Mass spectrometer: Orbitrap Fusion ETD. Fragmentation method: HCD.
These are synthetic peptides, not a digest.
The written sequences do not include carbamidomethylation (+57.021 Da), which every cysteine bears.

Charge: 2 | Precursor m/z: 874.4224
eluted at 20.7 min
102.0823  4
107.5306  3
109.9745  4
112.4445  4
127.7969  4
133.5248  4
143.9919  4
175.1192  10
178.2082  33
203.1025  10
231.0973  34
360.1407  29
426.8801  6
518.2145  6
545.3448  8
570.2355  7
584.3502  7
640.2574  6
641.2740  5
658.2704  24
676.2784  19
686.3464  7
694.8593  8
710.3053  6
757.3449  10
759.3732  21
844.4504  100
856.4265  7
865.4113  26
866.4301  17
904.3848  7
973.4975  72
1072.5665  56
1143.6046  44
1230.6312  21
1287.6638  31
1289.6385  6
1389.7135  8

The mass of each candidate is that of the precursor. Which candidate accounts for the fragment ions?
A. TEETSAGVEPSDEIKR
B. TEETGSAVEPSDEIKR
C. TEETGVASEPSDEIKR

Answer: B (TEETGSAVEPSDEIKR).

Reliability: high
Peak assignments: 175.1192 (y_1), 545.3448 (y_4), 844.4504 (y_7), 973.4975 (y_8), 1072.5665 (y_9), 1143.6046 (y_10), 1230.6312 (y_11), 1287.6638 (y_12), 694.8593 (y_13++), 759.3732 (y_14++), 231.0973 (b_2), 360.1407 (b_3), 518.2145 (b_5), 676.2784 (b_7), 904.3848 (b_9), 686.3464 (y_13-NH3++), 658.2704 (b_7-H2O), 757.3449 (b_8-H2O), 203.1025 (a_2), 865.4113 (prec-H2O++)